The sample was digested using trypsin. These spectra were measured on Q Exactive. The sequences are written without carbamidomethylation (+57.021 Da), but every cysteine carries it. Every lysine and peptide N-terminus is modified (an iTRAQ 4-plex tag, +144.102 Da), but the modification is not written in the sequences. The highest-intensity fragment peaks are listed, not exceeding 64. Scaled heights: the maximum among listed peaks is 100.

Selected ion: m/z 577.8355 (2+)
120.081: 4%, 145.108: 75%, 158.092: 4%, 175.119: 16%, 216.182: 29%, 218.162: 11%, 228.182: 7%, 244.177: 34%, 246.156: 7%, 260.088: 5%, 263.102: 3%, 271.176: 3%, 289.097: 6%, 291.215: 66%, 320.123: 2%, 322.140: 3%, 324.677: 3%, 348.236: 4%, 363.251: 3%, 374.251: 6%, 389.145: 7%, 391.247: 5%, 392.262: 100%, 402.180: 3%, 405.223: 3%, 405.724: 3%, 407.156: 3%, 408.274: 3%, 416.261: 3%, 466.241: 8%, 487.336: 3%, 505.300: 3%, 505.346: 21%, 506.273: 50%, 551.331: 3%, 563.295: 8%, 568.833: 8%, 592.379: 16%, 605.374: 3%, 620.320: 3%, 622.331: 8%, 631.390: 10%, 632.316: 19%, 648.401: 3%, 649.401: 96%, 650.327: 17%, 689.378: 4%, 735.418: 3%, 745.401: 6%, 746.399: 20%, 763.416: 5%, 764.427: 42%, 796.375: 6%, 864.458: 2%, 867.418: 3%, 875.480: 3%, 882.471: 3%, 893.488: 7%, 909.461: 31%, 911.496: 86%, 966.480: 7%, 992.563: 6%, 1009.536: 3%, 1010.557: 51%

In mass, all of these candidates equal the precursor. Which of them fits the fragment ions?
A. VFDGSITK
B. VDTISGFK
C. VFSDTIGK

Best fit: A

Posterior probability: 99%
Annotated peaks: 120.081 -> imm F; 145.108 -> tag ion; 216.182 -> a1; 244.177 -> b1; 260.088 -> int(DGS); 263.102 -> int(FD); 291.215 -> y1; 320.123 -> int(FDG); 363.251 -> a2; 374.251 -> y2-H2O; 391.247 -> b2; 392.262 -> y2; 407.156 -> int(FDGS); 487.336 -> y3-H2O; 505.346 -> y3; 506.273 -> b3; 563.295 -> b4; 568.833 -> precursor-H2O(2+); 592.379 -> y4; 622.331 -> a5; 631.390 -> y5-H2O; 632.316 -> b5-H2O; 649.401 -> y5; 650.327 -> b5; 735.418 -> a6; 745.401 -> b6-H2O; 763.416 -> b6; 764.427 -> y6; 864.458 -> b7; 893.488 -> y7-H2O; 911.496 -> y7